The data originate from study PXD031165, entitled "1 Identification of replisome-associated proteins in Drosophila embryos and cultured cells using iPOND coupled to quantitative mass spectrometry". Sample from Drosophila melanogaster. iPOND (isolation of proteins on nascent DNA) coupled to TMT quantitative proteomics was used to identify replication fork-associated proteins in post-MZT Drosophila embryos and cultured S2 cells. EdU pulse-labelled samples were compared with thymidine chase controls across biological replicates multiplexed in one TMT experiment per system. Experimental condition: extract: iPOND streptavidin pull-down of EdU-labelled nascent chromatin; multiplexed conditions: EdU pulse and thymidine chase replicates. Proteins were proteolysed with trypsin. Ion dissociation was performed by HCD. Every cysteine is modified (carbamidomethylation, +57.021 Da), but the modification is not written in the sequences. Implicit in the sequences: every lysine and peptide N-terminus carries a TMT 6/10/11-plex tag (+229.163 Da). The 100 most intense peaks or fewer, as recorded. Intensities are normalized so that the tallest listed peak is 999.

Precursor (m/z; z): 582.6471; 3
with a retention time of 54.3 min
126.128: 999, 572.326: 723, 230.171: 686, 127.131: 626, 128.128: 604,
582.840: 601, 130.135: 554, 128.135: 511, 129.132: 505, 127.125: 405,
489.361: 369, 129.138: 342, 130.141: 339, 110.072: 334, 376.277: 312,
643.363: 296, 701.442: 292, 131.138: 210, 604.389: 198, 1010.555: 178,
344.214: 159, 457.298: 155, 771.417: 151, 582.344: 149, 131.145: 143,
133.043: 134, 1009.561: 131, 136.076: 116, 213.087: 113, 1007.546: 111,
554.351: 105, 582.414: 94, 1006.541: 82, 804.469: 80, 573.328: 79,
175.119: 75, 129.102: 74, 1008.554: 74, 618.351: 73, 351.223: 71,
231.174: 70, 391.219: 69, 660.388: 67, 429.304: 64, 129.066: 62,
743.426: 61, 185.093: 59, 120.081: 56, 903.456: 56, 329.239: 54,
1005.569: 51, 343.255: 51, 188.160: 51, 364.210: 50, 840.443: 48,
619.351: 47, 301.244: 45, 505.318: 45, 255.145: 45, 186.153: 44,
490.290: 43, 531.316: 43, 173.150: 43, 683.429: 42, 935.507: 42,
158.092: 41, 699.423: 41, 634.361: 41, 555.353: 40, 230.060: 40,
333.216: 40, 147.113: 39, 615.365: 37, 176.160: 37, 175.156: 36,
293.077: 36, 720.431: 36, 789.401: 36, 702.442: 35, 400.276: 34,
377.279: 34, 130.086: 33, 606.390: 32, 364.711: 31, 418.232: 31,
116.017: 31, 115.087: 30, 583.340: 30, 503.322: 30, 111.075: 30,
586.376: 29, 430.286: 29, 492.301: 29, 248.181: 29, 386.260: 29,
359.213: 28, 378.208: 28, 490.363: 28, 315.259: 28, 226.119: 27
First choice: NLDAQCNPDLK
Conf.: 0.99
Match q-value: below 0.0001
Precursor neutral mass: 1744.919 Da
Order not fixed by the main ion series: C6-N7
Assignments:
| m/z | ion |
|---|---|
| 126.128 | tag reporter |
| 127.125 | tag reporter |
| 127.131 | tag reporter |
| 128.128 | tag reporter |
| 128.135 | tag reporter |
| 129.132 | tag reporter |
| 129.138 | tag reporter |
| 130.135 | tag reporter |
| 130.141 | tag reporter |
| 131.138 | tag reporter |
| 131.145 | tag reporter |
| 133.043 | immonium C(cam) |
| 230.171 | tag ion |
| 231.174 | tag ion M+1 |
| 344.214 | b1 |
| 351.223 | y4²⁺ |
| 376.277 | y1 |
| 377.279 | y1 M+1 |
| 429.304 | a2 |
| 457.298 | b2 |
| 489.361 | y2 |
| 490.363 | y2 M+1 |
| 572.326 | b3 |
| 573.328 | b3 M+1 |
| 586.376 | y3-H2O |
| 604.389 | y3 |
| 615.365 | a4 |
| 643.363 | b4 |
| 683.429 | y4-H2O |
| 701.442 | y4 |
| 702.442 | y4 M+1 |
| 743.426 | a5 |
| 771.417 | b5 |